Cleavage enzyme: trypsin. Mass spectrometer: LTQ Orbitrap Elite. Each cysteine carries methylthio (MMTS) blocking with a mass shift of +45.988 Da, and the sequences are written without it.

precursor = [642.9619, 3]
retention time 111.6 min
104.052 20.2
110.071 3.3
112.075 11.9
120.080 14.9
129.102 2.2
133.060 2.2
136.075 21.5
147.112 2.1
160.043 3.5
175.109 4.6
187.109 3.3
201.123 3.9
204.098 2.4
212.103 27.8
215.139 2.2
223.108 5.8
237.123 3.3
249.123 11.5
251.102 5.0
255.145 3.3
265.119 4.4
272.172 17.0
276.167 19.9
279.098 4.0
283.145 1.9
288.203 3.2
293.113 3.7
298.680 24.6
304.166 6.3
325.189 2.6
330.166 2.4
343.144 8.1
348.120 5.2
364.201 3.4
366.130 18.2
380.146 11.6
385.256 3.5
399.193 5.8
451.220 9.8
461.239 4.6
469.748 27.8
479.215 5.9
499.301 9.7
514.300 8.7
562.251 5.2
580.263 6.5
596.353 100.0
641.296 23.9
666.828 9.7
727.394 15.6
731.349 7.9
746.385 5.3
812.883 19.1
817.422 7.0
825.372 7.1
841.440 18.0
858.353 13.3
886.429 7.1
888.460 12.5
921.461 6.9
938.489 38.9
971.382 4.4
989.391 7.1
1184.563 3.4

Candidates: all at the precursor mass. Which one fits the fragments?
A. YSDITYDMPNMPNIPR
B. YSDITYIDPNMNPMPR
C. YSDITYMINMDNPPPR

(A)

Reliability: confident
Interpreted peaks: 104.05 (imm. M), 136.08 (imm. Y), 212.10 (internal-PN), 215.14 (internal-IT), 223.11 (a2), 237.12 (internal-TY-CO), 251.10 (b2), 255.15 (y2-NH3), 265.12 (internal-TY), 272.17 (y2), 279.10 (internal-YD), 298.68 (y5²⁺), 325.19 (internal-PNI), 330.17 (internal-DIT), 343.14 (internal-MPN), 348.12 (b3-H2O), 364.20 (y6²⁺), 366.13 (b3), 380.15 (internal-TYD), 385.26 (y3), 451.22 (a4), 461.24 (y8-NH3²⁺), 469.75 (y8²⁺), 479.22 (b4), 499.30 (y4), 562.25 (b5-H2O), 580.26 (b5), 596.35 (y5), 727.39 (y6), 841.44 (y7), 858.35 (b7), 921.46 (y8-NH3), 938.49 (y8), 971.38 (b8-H2O), 989.39 (b8), 1184.56 (y10)